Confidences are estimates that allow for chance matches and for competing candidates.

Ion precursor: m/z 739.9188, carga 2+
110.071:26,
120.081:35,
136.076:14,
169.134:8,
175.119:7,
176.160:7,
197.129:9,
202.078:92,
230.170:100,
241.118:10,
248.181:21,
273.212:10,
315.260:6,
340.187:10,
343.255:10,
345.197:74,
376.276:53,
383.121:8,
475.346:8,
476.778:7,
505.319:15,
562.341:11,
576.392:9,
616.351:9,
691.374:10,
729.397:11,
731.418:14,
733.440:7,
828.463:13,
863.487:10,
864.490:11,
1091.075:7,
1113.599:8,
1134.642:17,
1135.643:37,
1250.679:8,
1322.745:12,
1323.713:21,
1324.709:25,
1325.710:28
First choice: (tmt)-N(deam)ASIMGLGEK(tmt) (0.99)
PTMs: a TMT 6/10/11-plex tag on the N-terminus, deamidation on N1 and a TMT 6/10/11-plex tag on K10 | Formula: C58[13C]8H113N13[15N]2O20S | Monoisotopic mass: 1477.8216 Da | Mass error: +1.0 ppm | Share of listed intensity explained: 36% | Backbone bonds with an ion: 5 of 9 | Neutral mass: 1477.823 Da
Assigned peaks:
230.170	intact tag
345.197	b1
376.276	y1
1134.642	y9
505.319	y2
562.341	y3
863.487	y6
616.351	b4

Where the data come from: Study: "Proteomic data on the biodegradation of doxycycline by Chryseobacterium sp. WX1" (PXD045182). The sample originates from Chryseobacterium sp. P567. The sample was digested using trypsin. Which instrument and fragmentation? Orbitrap Exploris 480 and HCD.